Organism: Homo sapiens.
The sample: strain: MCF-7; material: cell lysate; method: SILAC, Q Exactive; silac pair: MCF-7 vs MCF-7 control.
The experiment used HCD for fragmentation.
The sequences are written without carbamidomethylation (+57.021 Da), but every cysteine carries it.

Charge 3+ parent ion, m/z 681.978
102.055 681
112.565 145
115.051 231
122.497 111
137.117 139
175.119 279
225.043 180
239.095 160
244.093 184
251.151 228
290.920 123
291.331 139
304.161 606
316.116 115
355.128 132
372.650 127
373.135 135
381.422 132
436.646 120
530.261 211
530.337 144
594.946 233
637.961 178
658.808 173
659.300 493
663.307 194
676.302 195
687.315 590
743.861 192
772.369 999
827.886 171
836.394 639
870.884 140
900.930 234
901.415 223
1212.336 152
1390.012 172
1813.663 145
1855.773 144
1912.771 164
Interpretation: GGEEQGLGKREEDEPEER 99%
Modified residues: none
Explained intensity: 66%
Backbone bonds with an ion: 11 of 17
Protein's organism: Homo sapiens
Order not fixed by the main ion series: K9-D13, P15-E16
Fragment assignments: 102.055 (imm(E)), 115.051 (b2), 175.119 (y1), 244.093 (b3), 304.161 (y2), 316.116 (int GEE), 355.128 (b4-H2O), 373.135 (b4), 530.261 (y4), 658.808 (y10 2+), 659.300 (y5), 676.302 (precursor-NH3 3+), 687.315 (y11 2+), 743.861 (y12 2+), 772.369 (y13 2+), 827.886 (y14-NH3 2+), 836.394 (y14 2+), 870.884 (b16 2+), 900.930 (y15 2+)